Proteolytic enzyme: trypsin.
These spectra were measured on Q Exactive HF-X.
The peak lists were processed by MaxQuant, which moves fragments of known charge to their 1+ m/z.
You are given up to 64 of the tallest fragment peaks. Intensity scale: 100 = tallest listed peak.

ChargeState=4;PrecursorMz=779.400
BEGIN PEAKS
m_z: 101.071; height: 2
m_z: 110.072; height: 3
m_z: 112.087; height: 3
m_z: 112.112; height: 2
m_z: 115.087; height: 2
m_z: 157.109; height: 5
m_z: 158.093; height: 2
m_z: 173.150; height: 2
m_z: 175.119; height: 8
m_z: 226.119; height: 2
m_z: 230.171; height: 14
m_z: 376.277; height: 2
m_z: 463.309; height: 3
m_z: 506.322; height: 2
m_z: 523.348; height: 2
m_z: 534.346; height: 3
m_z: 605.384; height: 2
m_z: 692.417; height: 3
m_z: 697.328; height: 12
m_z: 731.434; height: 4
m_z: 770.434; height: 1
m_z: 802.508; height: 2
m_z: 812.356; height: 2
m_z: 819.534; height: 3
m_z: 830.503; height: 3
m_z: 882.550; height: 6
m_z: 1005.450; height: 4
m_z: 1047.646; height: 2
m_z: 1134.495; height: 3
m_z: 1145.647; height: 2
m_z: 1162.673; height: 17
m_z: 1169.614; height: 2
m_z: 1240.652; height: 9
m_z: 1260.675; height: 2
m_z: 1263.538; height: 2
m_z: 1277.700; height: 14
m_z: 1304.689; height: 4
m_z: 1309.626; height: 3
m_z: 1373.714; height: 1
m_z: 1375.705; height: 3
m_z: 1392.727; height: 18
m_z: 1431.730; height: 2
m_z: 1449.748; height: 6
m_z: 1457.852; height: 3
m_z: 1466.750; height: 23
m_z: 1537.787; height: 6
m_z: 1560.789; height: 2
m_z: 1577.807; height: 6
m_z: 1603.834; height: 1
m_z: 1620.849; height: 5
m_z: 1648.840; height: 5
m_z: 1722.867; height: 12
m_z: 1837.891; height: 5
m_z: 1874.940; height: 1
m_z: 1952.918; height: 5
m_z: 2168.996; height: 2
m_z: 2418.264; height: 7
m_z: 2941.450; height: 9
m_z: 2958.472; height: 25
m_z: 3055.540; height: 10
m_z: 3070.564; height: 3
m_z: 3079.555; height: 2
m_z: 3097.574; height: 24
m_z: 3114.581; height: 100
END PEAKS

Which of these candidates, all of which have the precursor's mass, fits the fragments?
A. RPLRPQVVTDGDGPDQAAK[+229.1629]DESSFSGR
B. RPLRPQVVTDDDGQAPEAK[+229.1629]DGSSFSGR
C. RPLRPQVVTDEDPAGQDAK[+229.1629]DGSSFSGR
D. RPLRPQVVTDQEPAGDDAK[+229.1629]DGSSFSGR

It's B: RPLRPQVVTDDDGQAPEAK[+229.1629]DGSSFSGR. Matched b and y fragment ions: 8 for A, 22 for B, 13 for C and 13 for D.

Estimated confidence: 0.99
Peak identities:
  175.119 y1
  697.328 y7
  812.356 y8
  1169.614 y9
  1240.652 y10
  1466.750 y12
  1537.787 y13
  1722.867 y15
  1837.891 y16
  1952.918 y17
  2168.996 y19
  2958.472 y26
  523.348 b4
  1047.646 b9
  1162.673 b10
  1277.700 b11
  1392.727 b12
  1449.748 b13
  1577.807 b14
  1648.840 b15
  1874.940 b17
  2418.264 b20
  157.109 y1-H2O
  158.093 y1-NH3
  2941.450 y26-NH3
  506.322 b4-NH3
  731.434 b6-NH3
  830.503 b7-NH3
  1145.647 b10-NH3
  1260.675 b11-NH3
  1375.705 b12-NH3
  1431.730 b13-H2O
  1560.789 b14-NH3
  1620.849 a15
  3114.581 parent
  226.119 PQ internal
  101.071 Imm-Q
  112.087 Imm-R-NH3
  230.171 tag ion